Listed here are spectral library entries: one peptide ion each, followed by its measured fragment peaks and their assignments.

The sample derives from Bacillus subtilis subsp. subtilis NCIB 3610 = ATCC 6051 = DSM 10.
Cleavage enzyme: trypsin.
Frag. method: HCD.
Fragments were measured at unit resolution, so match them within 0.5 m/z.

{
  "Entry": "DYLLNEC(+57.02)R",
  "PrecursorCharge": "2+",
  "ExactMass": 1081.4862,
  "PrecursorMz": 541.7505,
  "m_z": [201.15,204.25,206.10,213.15,216.06,225.20,226.06,227.05,228.01,229.04,233.09,234.10,243.17,244.09,249.07,251.11,252.12,261.09,265.08,277.30,278.40,279.09,280.06,282.07,300.12,317.18,318.10,330.09,335.15,346.07,347.15,357.23,374.07,381.23,386.20,392.20,393.19,397.24,402.62,409.21,410.14,413.30,427.08,428.10,429.05,438.16,442.29,445.11,464.16,496.23,507.15,514.11,524.13,525.20,532.81,561.14,578.15,579.26,653.99,674.17,691.17,692.27,804.32,805.37],
  "RelativeIntensity": [294,238,218,414,343,209,223,571,209,179,405,188,227,361,334,10000,856,256,204,198,276,5103,717,213,410,266,457,475,1582,289,182,275,202,200,182,1362,216,197,220,178,365,206,230,502,403,209,202,193,1075,189,319,428,601,810,315,515,5518,774,188,413,6763,1414,3965,1353],
  "label": ["","","","","","","","","","","","","","","","a2","","b2-H2O","","","","b2","","","","y2-H2O","y2-NH3","","y2","","","","b3-H2O","","","b3","b3 13C","","","","","","","","","","","","y3","","","","","","","y4-NH3","y4","y4 13C","","","y5","y5 13C","y6","y6 13C"]
}
Posterior probability: 0.99

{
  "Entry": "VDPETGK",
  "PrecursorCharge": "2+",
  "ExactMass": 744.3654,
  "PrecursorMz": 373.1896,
  "m_z": [204.08,213.13,214.42,215.10,216.10,222.25,227.10,228.05,240.18,241.13,244.10,245.11,257.14,258.13,259.15,266.24,274.06,276.18,284.11,286.09,287.07,290.09,291.27,300.37,305.20,306.29,309.02,310.19,312.17,323.99,328.16,329.36,337.22,341.27,342.01,346.21,355.17,356.13,357.10,364.50,367.14,385.10,398.21,403.16,416.30,434.17,435.15,443.06,450.15,452.11,453.10,454.15,470.14,495.13,513.17,518.18,530.38,531.23,532.24,546.49,547.20,548.20,646.22,647.29],
  "RelativeIntensity": [828,266,185,2696,257,210,2880,375,468,233,322,265,247,829,196,5627,251,1177,199,271,656,483,451,186,4582,592,177,191,170,185,1087,1607,345,223,193,290,1833,503,471,636,196,645,250,542,1096,1445,206,205,269,216,322,376,378,328,979,314,224,10000,1701,219,1873,299,1350,233],
  "label": ["y2","","","b2","","","","","","","","","","","","y5^2","","","","","","","","","y3","","","","","","","","","","","","","","","","","","","","","y4","y4 13C","","","","","","","","y5-H2O","","","y5","y5 13C","","","","y6","y6 13C"]
}
Posterior probability: 0.99